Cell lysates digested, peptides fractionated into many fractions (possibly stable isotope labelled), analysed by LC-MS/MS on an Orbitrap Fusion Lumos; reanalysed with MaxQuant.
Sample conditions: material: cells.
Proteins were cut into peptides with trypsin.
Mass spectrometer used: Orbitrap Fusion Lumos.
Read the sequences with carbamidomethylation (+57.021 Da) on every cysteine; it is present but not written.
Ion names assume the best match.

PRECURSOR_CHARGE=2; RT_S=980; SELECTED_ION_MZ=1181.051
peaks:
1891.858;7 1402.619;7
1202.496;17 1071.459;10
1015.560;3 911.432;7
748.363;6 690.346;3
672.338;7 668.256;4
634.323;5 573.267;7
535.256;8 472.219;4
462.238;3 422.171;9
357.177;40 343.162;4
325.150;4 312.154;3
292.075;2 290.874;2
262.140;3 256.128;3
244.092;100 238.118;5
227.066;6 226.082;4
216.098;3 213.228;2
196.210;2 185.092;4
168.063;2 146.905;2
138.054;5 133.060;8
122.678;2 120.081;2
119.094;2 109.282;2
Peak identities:
* 262.140 = y2
* 422.171 = y3
* 535.256 = y4
* 634.323 = y5
* 748.363 = y6
* 911.432 = y7
* 1071.459 = y8
* 1202.496 = y9
* 1402.619 = y11
* 1891.858 = y16
* 244.092 = b2
* 357.177 = b3
* 226.082 = b2-H2O
* 227.066 = b2-NH3
* 216.098 = a2
* 185.092 = int PS
* 238.118 = int PSA-H2O
* 256.128 = int PSA
* 343.162 = int PSAS
* 120.081 = imm(F)
Matches: {"DQILPSASFTVMCYNVLCDK": "confident"}
Modifications: only the fixed ones
Calculated mass: 2360.0851 Da
Share of listed intensity explained: 78%
Bonds covered: 12 of 19
Order not fixed by the main ion series: D1-Q2, P5-F9, T10-V11, D19-K20